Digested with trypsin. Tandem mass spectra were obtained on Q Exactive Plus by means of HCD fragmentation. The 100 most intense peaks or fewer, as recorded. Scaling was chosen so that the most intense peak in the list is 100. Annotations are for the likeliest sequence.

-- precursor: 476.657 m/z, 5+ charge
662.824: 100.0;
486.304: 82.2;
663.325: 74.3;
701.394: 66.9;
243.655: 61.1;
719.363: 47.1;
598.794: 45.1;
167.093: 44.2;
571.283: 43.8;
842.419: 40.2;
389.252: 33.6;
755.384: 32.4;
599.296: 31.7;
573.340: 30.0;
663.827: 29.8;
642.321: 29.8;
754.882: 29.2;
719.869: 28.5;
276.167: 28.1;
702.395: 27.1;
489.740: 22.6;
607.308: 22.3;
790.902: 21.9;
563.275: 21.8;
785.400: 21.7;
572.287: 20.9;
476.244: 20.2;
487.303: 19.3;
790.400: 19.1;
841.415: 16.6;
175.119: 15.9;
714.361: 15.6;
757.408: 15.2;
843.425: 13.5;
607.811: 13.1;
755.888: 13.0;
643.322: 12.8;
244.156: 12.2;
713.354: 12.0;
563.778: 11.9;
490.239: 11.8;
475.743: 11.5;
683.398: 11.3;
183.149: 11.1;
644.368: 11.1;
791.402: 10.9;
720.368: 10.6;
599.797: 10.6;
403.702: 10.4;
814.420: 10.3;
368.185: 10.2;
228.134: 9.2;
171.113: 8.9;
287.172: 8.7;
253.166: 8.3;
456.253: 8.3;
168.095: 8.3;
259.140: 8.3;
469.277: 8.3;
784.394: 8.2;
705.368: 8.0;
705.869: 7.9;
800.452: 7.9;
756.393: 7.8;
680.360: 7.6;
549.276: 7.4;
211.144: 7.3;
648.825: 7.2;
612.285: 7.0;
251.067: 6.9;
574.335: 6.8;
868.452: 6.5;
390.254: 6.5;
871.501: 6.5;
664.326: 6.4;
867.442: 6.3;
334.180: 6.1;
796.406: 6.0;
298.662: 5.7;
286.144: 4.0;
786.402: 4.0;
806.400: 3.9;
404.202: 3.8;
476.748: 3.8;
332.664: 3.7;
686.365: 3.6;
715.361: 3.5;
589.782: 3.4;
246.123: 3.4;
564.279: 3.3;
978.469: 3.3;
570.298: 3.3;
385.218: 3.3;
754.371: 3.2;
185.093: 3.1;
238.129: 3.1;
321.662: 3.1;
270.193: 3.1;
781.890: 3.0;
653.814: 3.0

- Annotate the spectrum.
  175.119	y1
276.167	y2
389.252	y3
486.304	y4
243.655	y4^2
573.340	y5
287.172	y5^2
644.368	y6
701.394	y7
800.452	y8
871.501	y9
270.193	b2
385.218	b3
456.253	b4
571.283	b5
286.144	b5^2
642.321	b6
321.662	b6^2
713.354	b7
784.394	b8
841.415	b9
978.469	b10
489.740	b10^2
563.275	b11^2
598.794	b12^2
662.824	b13^2
719.363	b14^2
754.882	b15^2
790.400	b16^2
868.452	b18^2
259.140	y2-NH3
469.277	y4-NH3
253.166	b2-NH3
589.782	b12-H2O^2
653.814	b13-H2O^2
781.890	b16-NH3^2
171.113	AV internal
183.149	PI-CO internal
185.093	SP internal
211.144	PI internal
228.134	AVG internal
244.156	y4^2 13C
390.254	y3 13C
487.303	y4 13C
490.239	b10^2 13C
563.778	b11^2 13C
564.279	b11^2 13C2
572.287	b5 13C
599.296	b12^2 13C
599.797	b12^2 13C2
643.322	b6 13C
663.325	b13^2 13C
663.827	b13^2 13C2
664.326	b13^2 13C3
702.395	y7 13C
719.869	b14^2 13C
720.368	b14^2 13C2
755.384	b15^2 13C
755.888	b15^2 13C2
756.393	b15^2 13C3
790.902	b16^2 13C
791.402	b16^2 13C2

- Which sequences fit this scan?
  LRDADAAAGHFAQIAAVGASPITR
ID confidence: firm

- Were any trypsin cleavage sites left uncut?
  Uncut after R2; total 1.